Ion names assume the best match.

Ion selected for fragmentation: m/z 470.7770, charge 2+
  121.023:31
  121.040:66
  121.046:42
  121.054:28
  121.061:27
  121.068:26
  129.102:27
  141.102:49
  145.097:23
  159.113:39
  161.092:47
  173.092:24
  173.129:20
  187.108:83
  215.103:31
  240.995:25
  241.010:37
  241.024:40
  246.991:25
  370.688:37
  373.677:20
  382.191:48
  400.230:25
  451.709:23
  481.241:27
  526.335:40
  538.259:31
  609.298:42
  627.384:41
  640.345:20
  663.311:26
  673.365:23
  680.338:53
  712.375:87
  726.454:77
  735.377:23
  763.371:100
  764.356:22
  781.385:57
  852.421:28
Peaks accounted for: y5 (526.335); y6 +T (627.384); y7 +V (726.454); b2 +DV (215.103); y1-H2O (129.102); a2 (187.108)
Best match: DVVTPKPGK [probable]
Theoretical neutral mass: 939.5389 Da | Bond coverage: 3 of 8 | Protein's organism: Homo sapiens
Probable co-eluting peptide: APPTNQATAA, charge 2, m/z 471.24; its peaks: y2 (161.092); b5 (481.241); b6 (609.298); b7 (680.338); b8 (781.385); b9 (852.421)

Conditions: Sample origin: Homo sapiens. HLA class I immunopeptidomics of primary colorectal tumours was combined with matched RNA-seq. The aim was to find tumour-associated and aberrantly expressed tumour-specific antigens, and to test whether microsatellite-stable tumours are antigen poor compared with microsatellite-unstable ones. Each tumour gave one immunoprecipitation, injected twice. Sample details: material: primary tumor tissue (colon); clinical group: colorectal adenocarcinoma; extract: HLA class I peptides (W6/32 immunoprecipitation). No protease was used to prepare these peptides. Instrument: Orbitrap Ascend.